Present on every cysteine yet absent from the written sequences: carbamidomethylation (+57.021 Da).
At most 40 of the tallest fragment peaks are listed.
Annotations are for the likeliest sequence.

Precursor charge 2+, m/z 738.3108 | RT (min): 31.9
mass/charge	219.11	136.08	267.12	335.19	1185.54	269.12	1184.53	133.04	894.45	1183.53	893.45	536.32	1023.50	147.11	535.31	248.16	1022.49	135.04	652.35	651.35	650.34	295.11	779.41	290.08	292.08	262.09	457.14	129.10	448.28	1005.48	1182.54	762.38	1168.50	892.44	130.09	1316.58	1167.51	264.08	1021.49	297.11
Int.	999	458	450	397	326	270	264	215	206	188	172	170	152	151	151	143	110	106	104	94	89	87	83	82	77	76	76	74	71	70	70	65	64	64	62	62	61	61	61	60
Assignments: 147.11 (y1 +K), 248.16 (y2 +T), 335.19 (y3 +S), 448.28 (y4 +I), 535.31 (y5 +S), 650.34 (y6 +D), 892.44 (y8 +NQ), 1021.49 (y9 +E), 295.11 (b2 +YM), 129.10 (y1-H2O), 130.09 (y1-NH3), 267.12 (a2), 133.04 (immonium C(cam)), 136.08 (immonium Y)
Candidates, best first:
* YMCENQDSISTK (0.99)
Modifications: only the fixed ones
Elemental formula: C59H94N16O24S2
Precursor error: +0.1 ppm
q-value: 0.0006
Protein: Albumin (ALB, A0A6J2DJK1)
Location: 287-298
Taxon: Zalophus californianus
Precursor neutral mass: 1474.607 Da
Residues whose order the peaks leave open: Y1-M2, N5-Q6

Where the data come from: Sample: Zalophus californianus. Conditions of this sample: material: plasma, undepleted. Cleavage enzyme: trypsin. The peptides were measured on Orbitrap Fusion Lumos.